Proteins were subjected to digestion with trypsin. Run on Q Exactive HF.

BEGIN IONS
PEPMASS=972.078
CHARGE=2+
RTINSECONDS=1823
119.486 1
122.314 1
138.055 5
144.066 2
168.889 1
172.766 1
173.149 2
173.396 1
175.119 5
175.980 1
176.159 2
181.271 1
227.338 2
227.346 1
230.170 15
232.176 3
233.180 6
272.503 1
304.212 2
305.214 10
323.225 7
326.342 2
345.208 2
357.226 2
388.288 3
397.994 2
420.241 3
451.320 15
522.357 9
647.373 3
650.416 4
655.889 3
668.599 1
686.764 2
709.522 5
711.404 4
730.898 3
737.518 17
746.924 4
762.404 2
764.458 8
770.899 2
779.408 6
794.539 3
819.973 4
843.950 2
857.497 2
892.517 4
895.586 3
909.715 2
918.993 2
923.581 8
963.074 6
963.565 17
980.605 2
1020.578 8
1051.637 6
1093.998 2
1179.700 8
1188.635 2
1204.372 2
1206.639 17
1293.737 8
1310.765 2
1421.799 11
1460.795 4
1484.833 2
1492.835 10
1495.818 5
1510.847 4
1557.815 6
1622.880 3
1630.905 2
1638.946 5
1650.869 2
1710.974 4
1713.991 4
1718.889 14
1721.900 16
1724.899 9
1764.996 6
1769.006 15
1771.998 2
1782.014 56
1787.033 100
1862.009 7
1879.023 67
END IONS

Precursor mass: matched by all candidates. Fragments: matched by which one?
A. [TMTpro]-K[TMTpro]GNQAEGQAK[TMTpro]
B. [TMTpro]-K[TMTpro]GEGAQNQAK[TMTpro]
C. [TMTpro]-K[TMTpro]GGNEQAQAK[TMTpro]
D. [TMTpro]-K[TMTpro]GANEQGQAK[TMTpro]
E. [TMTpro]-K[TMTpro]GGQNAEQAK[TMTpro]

Answer: B ([TMTpro]-K[TMTpro]GEGAQNQAK[TMTpro]). Tally of matched b and y ions: 12 for A, 19 for B, 12 for C, 12 for D and 12 for E.

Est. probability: 0.99
Interpreted peaks:
* 305.21 = cleaved tag
* 451.32 = y(1)
* 522.36 = y(2)
* 647.37 = b(7)^2+
* 650.42 = y(3)
* 709.52 = a(1)
* 711.40 = b(8)^2+
* 737.52 = b(1)
* 746.92 = b(9)^2+
* 764.46 = y(4)
* 794.54 = b(2)
* 892.52 = y(5)
* 895.59 = a(3)
* 923.58 = b(3)
* 963.07 = precursor-H2O^2+
* 980.61 = b(4)
* 1020.58 = y(7)
* 1051.64 = b(5)
* 1179.70 = b(6)
* 1188.64 = y(9)-H2O
* 1206.64 = y(9)
* 1293.74 = b(7)
* 1421.80 = b(8)
* 1492.84 = b(9)